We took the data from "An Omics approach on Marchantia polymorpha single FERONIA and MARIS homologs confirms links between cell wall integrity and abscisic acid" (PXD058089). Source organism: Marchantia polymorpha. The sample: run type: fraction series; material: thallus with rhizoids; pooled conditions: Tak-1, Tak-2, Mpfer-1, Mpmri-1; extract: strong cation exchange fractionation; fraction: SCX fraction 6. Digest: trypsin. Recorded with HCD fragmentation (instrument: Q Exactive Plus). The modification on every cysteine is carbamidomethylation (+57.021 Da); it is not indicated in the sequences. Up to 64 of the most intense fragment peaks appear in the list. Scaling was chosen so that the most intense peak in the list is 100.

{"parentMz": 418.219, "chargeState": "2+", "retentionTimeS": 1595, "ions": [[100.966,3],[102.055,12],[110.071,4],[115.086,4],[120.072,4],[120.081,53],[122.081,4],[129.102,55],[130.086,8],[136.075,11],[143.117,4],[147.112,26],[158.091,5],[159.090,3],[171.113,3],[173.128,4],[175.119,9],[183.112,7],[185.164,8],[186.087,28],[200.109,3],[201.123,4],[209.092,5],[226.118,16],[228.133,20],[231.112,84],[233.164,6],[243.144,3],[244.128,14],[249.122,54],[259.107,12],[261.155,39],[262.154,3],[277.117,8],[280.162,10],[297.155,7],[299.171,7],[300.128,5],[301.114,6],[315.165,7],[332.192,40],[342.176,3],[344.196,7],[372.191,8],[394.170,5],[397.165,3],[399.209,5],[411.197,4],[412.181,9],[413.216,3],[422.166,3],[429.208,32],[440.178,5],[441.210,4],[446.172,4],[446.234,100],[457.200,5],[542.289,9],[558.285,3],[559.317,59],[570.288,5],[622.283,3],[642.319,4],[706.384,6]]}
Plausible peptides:
1. EFINANK	99%
Modifications: none
Molecular formula: C37H58N10O12
Calculated monoisotopic mass: 834.4236 Da
Matched intensity: 70%
Bond coverage: 6 of 6
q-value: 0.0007
From protein: Thioredoxin reductase (AXG93_4773s1310, A0A176WIW9)
Taxon: Marchantia polymorpha
Assigned peaks:
102.055,a1
120.081,imm F
129.102,y1-18
130.086,y1-17
147.112,y1
158.091,int NA-28
186.087,int NA
228.133,int IN
243.144,y2-18
244.128,y2-17
249.122,a2
259.107,b2-18
261.155,y2
277.117,b2
280.162,y5^2
299.171,int INA
300.128,int NAN
315.165,y3-17
332.192,y3
372.191,b3-18
413.216,int INAN
429.208,y4-17
446.234,y4
542.289,y5-17
559.317,y5
706.384,y6